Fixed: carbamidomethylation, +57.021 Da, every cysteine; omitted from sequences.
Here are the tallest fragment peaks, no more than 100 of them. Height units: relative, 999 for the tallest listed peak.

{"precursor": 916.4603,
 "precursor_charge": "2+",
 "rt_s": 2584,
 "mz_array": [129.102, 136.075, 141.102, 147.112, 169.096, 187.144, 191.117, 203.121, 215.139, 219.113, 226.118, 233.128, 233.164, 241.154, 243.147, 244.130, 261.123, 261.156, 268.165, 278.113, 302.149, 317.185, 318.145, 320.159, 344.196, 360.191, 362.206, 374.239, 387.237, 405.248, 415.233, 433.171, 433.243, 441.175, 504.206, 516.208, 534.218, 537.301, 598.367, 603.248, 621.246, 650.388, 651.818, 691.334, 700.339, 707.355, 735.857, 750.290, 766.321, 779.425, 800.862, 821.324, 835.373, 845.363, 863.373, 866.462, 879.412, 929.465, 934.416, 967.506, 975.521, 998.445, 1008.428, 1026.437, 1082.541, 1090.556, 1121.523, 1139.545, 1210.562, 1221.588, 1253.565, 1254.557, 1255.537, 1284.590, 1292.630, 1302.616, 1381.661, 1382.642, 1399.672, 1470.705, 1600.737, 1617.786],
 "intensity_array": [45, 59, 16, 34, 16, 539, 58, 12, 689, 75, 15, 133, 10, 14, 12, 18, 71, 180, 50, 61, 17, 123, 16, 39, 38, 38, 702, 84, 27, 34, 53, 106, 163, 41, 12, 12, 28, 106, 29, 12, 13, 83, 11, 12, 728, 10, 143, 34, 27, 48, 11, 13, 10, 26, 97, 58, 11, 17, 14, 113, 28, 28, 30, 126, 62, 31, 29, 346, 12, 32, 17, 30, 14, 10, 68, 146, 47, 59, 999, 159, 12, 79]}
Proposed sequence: TLFAPYGDTSELYINK (99%)
Calculated mass: 1830.9040 Da | Mass error: +1.1 ppm | Bonds covered: 14 of 15 | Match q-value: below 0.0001 | Protein: RRM domain-containing protein (NEZAVI_LOCUS10099, A0A9P0MSG6) | Species: Nezara viridula | Order not fixed by the main ion series: T1-L2
Assignments:
147.112	y1
261.156	y2
374.239	y3
537.301	y4
650.388	y5
779.425	y6
866.462	y7
967.506	y8
1082.541	y9
1139.545	y10
1302.616	y11
651.818	y11++
1399.672	y12
700.339	y12++
1470.705	y13
735.857	y13++
1617.786	y14
215.139	b2
362.206	b3
433.243	b4
129.102	y1-H2O
244.130	y2-NH3
1381.661	y12-H2O
1382.642	y12-NH3
691.334	y12-H2O++
1600.737	y14-NH3
344.196	b3-H2O
415.233	b4-H2O
187.144	a2
405.248	a4
141.102	int. AP-CO
169.096	int. AP
191.117	int. FA-CO
219.113	int. FA
233.128	int. PY-CO
261.123	int. PY
318.145	int. PYG
433.171	int. PYGD
534.218	int. PYGDT
621.246	int. PYGDTS
136.075	immonium Y

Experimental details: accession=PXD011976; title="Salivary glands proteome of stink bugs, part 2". The sample derives from Nezara viridula. Recorded for this sample: material: salivary glands; sex and stage: mature female; extract: soluble protein extract, trypsin digest. Digestion protease: trypsin. Mass spectrometer: Q Exactive Plus.